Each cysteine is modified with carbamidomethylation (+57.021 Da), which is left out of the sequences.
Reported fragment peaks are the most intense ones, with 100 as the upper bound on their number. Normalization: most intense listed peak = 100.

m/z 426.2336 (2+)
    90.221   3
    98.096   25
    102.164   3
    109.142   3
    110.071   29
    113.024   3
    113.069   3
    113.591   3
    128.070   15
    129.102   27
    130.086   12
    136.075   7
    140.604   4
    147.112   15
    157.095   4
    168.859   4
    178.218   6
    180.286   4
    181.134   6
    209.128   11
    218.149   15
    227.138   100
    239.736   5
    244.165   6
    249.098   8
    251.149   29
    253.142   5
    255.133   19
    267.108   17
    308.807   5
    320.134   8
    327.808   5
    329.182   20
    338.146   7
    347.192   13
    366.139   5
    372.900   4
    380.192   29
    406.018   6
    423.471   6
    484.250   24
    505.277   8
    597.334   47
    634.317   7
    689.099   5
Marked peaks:
y1 147.112
y2 218.149
y3 347.192
y4 484.250
y5 597.334
b2 255.133
b4 505.277
b4++ 253.142
b5 634.317
y1-H2O 129.102
y1-NH3 130.086
y3-H2O 329.182
a1 128.070
a2 227.138
int. HE-H2O 249.098
int. LH 251.149
int. HE 267.108
int. HEA-H2O 320.134
int. HEA 338.146
int. LHE 380.192
imm(H) 110.071
Best candidate: [+26.0157]-EVLHEAK (85%)
PTMs: an acetaldehyde adduct on the N-terminus; Error: -2.6 ppm; Explained intensity: 77%; Backbone bonds with an ion: 5 of 6; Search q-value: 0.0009

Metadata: Sampled organism(s): Flavobacterium johnsoniae UW101. Recorded for this sample: strain: UW101; extract: SDS-PAGE gel bands, trypsin digest. The protease here was trypsin. Data acquired on Orbitrap Fusion Lumos.